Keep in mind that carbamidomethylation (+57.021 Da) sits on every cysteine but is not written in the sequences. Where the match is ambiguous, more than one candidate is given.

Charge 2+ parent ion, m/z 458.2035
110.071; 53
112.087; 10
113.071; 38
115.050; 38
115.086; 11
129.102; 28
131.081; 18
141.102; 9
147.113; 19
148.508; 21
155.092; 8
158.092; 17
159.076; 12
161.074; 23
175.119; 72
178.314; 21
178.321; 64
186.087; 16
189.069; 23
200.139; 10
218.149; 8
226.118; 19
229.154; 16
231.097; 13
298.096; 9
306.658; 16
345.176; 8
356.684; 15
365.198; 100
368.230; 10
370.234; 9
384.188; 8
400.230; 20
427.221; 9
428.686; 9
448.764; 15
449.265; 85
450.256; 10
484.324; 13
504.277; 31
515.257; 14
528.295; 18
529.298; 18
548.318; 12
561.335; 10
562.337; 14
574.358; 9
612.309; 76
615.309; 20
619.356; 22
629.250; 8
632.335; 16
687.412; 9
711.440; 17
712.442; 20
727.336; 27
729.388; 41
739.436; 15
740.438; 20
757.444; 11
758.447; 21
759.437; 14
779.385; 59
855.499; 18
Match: GMDPDQPR
Match probability: 99%
Alternatives: none close
PTMs: none | Molecular formula: C36H58N12O14S | Precursor mass error: +0.9 ppm | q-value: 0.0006 | Order not shown by the fragments: G1-M2, Q6-P7
Fragment annotation: 112.087 = R-NH3 immonium | 158.092 = y1-NH3+ | 161.074 = a2+ | 175.119 = y1+ | 189.069 = b2+ | 306.658 = y5++ | 400.230 = y3+ | 515.257 = y4+ | 612.309 = y5+ | 727.336 = y6+
Probable second peptide in the scan: HCAPYLR, 2+, precursor 458.73. Ions: 298.096 = b2+ | 548.318 = y4+ | 619.356 = y5+ | 629.250 = b5+ | 779.385 = y6+

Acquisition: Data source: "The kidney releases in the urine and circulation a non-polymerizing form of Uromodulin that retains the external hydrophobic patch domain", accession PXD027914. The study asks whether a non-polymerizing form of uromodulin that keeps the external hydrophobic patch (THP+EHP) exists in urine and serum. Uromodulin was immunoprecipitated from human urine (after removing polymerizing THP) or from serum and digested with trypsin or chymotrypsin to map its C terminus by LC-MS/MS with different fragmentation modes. Sample conditions: organism: Homo sapiens; method: Orbitrap Fusion Lumos, trypsin digest, EThcD. The enzyme used for digestion was trypsin. Dissociation method: HCD.